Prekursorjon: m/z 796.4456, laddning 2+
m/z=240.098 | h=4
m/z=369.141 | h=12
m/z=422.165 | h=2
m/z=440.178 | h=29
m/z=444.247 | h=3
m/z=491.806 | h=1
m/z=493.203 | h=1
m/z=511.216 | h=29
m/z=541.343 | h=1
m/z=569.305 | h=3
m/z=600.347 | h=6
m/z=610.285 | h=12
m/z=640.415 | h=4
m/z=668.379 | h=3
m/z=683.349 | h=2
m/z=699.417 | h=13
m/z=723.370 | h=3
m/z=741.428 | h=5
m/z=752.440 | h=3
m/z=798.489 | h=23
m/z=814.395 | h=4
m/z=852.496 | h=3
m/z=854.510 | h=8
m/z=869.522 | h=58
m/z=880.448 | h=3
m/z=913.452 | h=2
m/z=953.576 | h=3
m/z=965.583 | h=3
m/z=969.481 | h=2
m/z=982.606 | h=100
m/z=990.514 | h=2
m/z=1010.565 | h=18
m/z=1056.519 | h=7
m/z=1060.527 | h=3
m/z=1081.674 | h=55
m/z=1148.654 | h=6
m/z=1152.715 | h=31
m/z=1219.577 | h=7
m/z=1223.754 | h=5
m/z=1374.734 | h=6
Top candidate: (pyro)-QQEAAVLAVVRPEAK [very high, 99%]
Calculated mass: 1590.8730 Da; Mass error: +2.3 ppm; Explained intensity: 84%; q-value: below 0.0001; Source protein: FUSE-binding protein 2 / KH-type splicing regulatory protein (BN1205_037620, B6KT44); Location: 84-98; Species: Toxoplasma gondii; Observed mass: 1590.877 Da
Assignments:
m/z=240.098 | h=4 | label=b2
m/z=369.141 | h=12 | label=b3
m/z=422.165 | h=2 | label=b4-H2O
m/z=440.178 | h=29 | label=b4
m/z=444.247 | h=3 | label=y4
m/z=491.806 | h=1 | label=y9(2+)
m/z=493.203 | h=1 | label=b5-H2O
m/z=511.216 | h=29 | label=b5
m/z=541.343 | h=1 | label=y10(2+)
m/z=569.305 | h=3 | label=?
m/z=600.347 | h=6 | label=y5
m/z=610.285 | h=12 | label=b6
m/z=640.415 | h=4 | label=?
m/z=668.379 | h=3 | label=?
m/z=683.349 | h=2 | label=?
m/z=699.417 | h=13 | label=y6
m/z=723.370 | h=3 | label=b7
m/z=741.428 | h=5 | label=?
m/z=752.440 | h=3 | label=?
m/z=798.489 | h=23 | label=y7
m/z=814.395 | h=4 | label=?
m/z=852.496 | h=3 | label=y8-NH3
m/z=854.510 | h=8 | label=?
m/z=869.522 | h=58 | label=y8
m/z=880.448 | h=3 | label=?
m/z=913.452 | h=2 | label=?
m/z=953.576 | h=3 | label=?
m/z=965.583 | h=3 | label=y9-NH3
m/z=969.481 | h=2 | label=?
m/z=982.606 | h=100 | label=y9
m/z=990.514 | h=2 | label=?
m/z=1010.565 | h=18 | label=?
m/z=1056.519 | h=7 | label=?
m/z=1060.527 | h=3 | label=?
m/z=1081.674 | h=55 | label=y10
m/z=1148.654 | h=6 | label=b11
m/z=1152.715 | h=31 | label=y11
m/z=1219.577 | h=7 | label=?
m/z=1223.754 | h=5 | label=y12
m/z=1374.734 | h=6 | label=b13

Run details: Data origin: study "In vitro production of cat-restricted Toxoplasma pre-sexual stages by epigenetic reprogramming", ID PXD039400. The study's record names Homo sapiens and Toxoplasma gondii RH. Experimental condition: strain: RH AP2XII-1 mAID / AP2XI-2 mAID; material: infected human foreskin fibroblast cells; genotype: AP2XII-1 and AP2XI-2 conditional double knockdown (auxin-inducible degron); treatment: indole-3-acetic acid (AP2 depletion); time: 48 h; medium: DMEM with 10% fetal bovine serum. The enzyme used for digestion was trypsin. Measured on Q Exactive HF.